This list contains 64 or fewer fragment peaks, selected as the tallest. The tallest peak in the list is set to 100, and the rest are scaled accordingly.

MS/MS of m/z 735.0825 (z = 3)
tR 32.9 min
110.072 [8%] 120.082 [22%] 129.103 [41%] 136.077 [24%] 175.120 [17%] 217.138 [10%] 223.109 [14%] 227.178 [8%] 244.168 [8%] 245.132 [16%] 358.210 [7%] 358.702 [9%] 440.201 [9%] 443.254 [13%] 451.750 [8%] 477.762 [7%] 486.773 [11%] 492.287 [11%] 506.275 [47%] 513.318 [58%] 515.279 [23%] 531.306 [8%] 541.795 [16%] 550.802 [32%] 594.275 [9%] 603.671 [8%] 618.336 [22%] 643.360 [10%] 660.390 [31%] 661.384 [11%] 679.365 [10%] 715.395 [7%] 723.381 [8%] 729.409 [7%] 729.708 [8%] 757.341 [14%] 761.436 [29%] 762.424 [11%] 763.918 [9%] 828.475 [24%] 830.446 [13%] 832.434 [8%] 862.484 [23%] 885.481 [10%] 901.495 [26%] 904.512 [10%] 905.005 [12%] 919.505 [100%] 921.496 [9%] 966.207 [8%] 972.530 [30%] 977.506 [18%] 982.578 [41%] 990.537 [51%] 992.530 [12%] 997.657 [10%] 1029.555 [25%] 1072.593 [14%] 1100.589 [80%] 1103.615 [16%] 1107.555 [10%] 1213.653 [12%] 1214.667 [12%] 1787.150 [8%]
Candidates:
- RLNFSPLGSGALAGTTFPLQR, probable
Modifications: none
Elemental formula: C99H159N29O28
Calculated monoisotopic mass: 2202.1909 Da
Bond coverage: 15 of 20
Precursor neutral mass: 2202.226 Da
Order taken from the database: R1-F4, P18-Q20
Marked peaks:
110.072 [8%] [unassigned] 120.082 [22%] [imm(F)] 129.103 [41%] [unassigned] 136.077 [24%] [unassigned] 175.120 [17%] [y1] 217.138 [10%] [unassigned] 223.109 [14%] [unassigned] 227.178 [8%] [unassigned] 244.168 [8%] [unassigned] 245.132 [16%] [unassigned] 358.210 [7%] [unassigned] 358.702 [9%] [unassigned] 440.201 [9%] [unassigned] 443.254 [13%] [b8²⁺] 451.750 [8%] [y8-NH3²⁺] 477.762 [7%] [b9-H2O²⁺] 486.773 [11%] [b9²⁺] 492.287 [11%] [unassigned] 506.275 [47%] [b10-H2O²⁺] 513.318 [58%] [y4] 515.279 [23%] [b10²⁺] 531.306 [8%] [b4] 541.795 [16%] [b11-H2O²⁺] 550.802 [32%] [b11²⁺] 594.275 [9%] [unassigned] 603.671 [8%] [unassigned] 618.336 [22%] [b5] 643.360 [10%] [y5-NH3] 660.390 [31%] [y5] 661.384 [11%] [unassigned] 679.365 [10%] [y14-H2O²⁺] 715.395 [7%] [b6] 723.381 [8%] [unassigned] 729.409 [7%] [precursor-NH3³⁺] 729.708 [8%] [unassigned] 757.341 [14%] [unassigned] 761.436 [29%] [y6] 762.424 [11%] [unassigned] 763.918 [9%] [b16-NH3²⁺] 828.475 [24%] [b7] 830.446 [13%] [unassigned] 832.434 [8%] [unassigned] 862.484 [23%] [y7] 885.481 [10%] [b18-H2O²⁺] 901.495 [26%] [y8-H2O] 904.512 [10%] [unassigned] 905.005 [12%] [unassigned] 919.505 [100%] [y8] 921.496 [9%] [unassigned] 966.207 [8%] [unassigned] 972.530 [30%] [b9] 977.506 [18%] [unassigned] 982.578 [41%] [unassigned] 990.537 [51%] [y9] 992.530 [12%] [unassigned] 997.657 [10%] [unassigned] 1029.555 [25%] [b10] 1072.593 [14%] [a11] 1100.589 [80%] [b11] 1103.615 [16%] [y10] 1107.555 [10%] [unassigned] 1213.653 [12%] [unassigned] 1214.667 [12%] [y12-NH3] 1787.150 [8%] [unassigned]

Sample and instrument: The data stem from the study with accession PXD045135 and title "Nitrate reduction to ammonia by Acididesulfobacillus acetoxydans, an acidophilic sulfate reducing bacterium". Organism(s): Acididesulfobacillus acetoxydans. Conditions of this sample: strain: DSM 29876; material: cells; medium: anoxic basal medium with glycerol and yeast extract; time: mid-exponential phase; treatment: nitrate as electron acceptor (20 mM nitrate). Proteolytic enzyme: trypsin. Acquired on Orbitrap Exploris 480 with HCD.